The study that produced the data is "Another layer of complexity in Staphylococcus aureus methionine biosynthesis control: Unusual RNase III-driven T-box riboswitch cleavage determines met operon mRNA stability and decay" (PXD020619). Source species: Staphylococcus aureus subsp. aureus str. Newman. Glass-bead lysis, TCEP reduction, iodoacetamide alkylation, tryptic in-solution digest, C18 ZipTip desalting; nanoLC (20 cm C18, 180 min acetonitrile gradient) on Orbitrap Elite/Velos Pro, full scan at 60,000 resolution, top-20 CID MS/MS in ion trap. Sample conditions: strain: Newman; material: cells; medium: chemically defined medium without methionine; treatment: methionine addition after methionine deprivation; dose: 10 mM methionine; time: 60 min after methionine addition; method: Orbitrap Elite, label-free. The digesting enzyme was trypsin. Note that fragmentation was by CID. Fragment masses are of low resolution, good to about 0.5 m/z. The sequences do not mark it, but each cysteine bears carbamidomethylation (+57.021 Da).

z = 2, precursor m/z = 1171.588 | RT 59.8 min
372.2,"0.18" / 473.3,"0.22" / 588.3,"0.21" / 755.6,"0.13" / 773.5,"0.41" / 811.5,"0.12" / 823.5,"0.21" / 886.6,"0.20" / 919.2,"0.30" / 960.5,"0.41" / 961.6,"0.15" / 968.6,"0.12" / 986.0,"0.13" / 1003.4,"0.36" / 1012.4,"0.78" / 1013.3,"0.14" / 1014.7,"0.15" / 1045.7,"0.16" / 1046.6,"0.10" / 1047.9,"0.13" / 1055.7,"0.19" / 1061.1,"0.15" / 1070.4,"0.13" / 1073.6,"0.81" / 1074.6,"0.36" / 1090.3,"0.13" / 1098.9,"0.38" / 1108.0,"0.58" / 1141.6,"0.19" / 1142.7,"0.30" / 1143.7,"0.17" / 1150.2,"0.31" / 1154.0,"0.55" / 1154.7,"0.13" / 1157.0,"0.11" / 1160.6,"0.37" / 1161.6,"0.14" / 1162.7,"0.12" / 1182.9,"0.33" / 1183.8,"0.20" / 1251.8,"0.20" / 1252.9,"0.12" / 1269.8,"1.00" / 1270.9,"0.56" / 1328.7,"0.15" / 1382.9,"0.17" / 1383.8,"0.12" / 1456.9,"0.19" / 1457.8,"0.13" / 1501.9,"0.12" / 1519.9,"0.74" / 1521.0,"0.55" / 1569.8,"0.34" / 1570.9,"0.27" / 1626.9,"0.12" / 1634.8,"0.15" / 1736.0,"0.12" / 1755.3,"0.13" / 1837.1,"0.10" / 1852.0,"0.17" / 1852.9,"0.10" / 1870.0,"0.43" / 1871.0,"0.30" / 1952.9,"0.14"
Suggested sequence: FGDSVTTDHISPAGAIGKDTPAGK
Estimated confidence: 0.99
Other candidates: none
Chemical formula: C101H160N28O36 | Theoretical neutral mass: 2341.1550 Da | Share of listed intensity explained: 74% | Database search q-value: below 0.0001 | From protein: Aconitate hydratase A (acnA, P63433) | Neutral mass: 2341.161 Da | Stretches of unproven order: F1-D3, P12-A13, G14-A15, P21-K24
Identified fragments:
372.2,"0.18" (y4) / 473.3,"0.22" (y5) / 588.3,"0.21" (y6) / 755.6,"0.13" (n/a) / 773.5,"0.41" (y8) / 811.5,"0.12" (n/a) / 823.5,"0.21" (b8) / 886.6,"0.20" (y9) / 919.2,"0.30" (y19^2+) / 960.5,"0.41" (b9) / 961.6,"0.15" (b9 isotope) / 968.6,"0.12" (y20^2+) / 986.0,"0.13" (n/a) / 1003.4,"0.36" (n/a) / 1012.4,"0.78" (y21^2+) / 1013.3,"0.14" (n/a) / 1014.7,"0.15" (y11) / 1045.7,"0.16" (n/a) / 1046.6,"0.10" (n/a) / 1047.9,"0.13" (n/a) / 1055.7,"0.19" (b10-H2O) / 1061.1,"0.15" (n/a) / 1070.4,"0.13" (n/a) / 1073.6,"0.81" (b10) / 1074.6,"0.36" (b10 isotope) / 1090.3,"0.13" (n/a) / 1098.9,"0.38" (n/a) / 1108.0,"0.58" (n/a) / 1141.6,"0.19" (n/a) / 1142.7,"0.30" (b11-H2O) / 1143.7,"0.17" (b11-H2O isotope) / 1150.2,"0.31" (n/a) / 1154.0,"0.55" (n/a) / 1154.7,"0.13" (n/a) / 1157.0,"0.11" (n/a) / 1160.6,"0.37" (b11) / 1161.6,"0.14" (b11 isotope) / 1162.7,"0.12" (n/a) / 1182.9,"0.33" (y13) / 1183.8,"0.20" (y13 isotope) / 1251.8,"0.20" (y14-H2O) / 1252.9,"0.12" (y14-H2O isotope) / 1269.8,"1.00" (y14) / 1270.9,"0.56" (y14 isotope) / 1328.7,"0.15" (b13) / 1382.9,"0.17" (y15) / 1383.8,"0.12" (y15 isotope) / 1456.9,"0.19" (b15) / 1457.8,"0.13" (b15 isotope) / 1501.9,"0.12" (y16-H2O) / 1519.9,"0.74" (y16) / 1521.0,"0.55" (y16 isotope) / 1569.8,"0.34" (b16) / 1570.9,"0.27" (b16 isotope) / 1626.9,"0.12" (b17) / 1634.8,"0.15" (y17) / 1736.0,"0.12" (y18) / 1755.3,"0.13" (n/a) / 1837.1,"0.10" (y19) / 1852.0,"0.17" (b19-H2O) / 1852.9,"0.10" (n/a) / 1870.0,"0.43" (b19) / 1871.0,"0.30" (b19 isotope) / 1952.9,"0.14" (n/a)